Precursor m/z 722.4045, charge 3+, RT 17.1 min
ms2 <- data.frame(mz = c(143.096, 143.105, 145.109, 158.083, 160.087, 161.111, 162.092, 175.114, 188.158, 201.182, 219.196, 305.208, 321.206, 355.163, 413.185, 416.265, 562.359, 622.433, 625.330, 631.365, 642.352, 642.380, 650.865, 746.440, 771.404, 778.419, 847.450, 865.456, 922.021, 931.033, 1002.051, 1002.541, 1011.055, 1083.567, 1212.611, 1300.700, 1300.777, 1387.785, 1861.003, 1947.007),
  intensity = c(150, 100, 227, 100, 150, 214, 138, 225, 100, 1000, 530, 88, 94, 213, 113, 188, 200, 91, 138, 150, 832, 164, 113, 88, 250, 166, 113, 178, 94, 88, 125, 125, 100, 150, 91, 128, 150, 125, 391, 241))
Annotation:
- internal PEQ, 355.163
- y3, 416.265
- b2, 562.359
- y5-NH3, 625.330
- b3-H2O, 631.365
- y5, 642.352
- internal ESPK(itraq8), 746.440
- y6, 771.404
- b4, 778.419
- b5-H2O, 847.450
- b5, 865.456
- y8, 1300.777
- y9, 1387.785
- b11-NH3, 1861.003
Assignment: (ac)-SK(itraq8)SESPK(itraq8)EPEQLR
Match confidence: 0.99
Runners-up: -
Calculated mass: 2164.1949 Da
Precursor mass error: -1.5 ppm
Protein: Heterogeneous nuclear ribonucleoprotein A1 (Hnrnpa1, P49312)
Location: 2-14
Protein's organism: Mus musculus
Order not shown by the fragments: S1-K2, S3-E4, P6-K7, P9-E10, Q11-R13

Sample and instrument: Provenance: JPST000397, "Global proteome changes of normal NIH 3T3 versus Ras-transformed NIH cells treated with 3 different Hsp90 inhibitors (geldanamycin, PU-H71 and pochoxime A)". The sample material stems from Mus musculus. The sample: material: cultured fibroblast cells; time: 24 h treatment; medium: DMEM with 10% fetal bovine serum; mixed in run: normal NIH-3T3 and Ras-transformed NIH-3T3 cells treated with vehicle (DMSO), geldanamycin, PU-H71 or pochoxime A. For digestion, trypsin was used. Which instrument? TripleTOF 5600.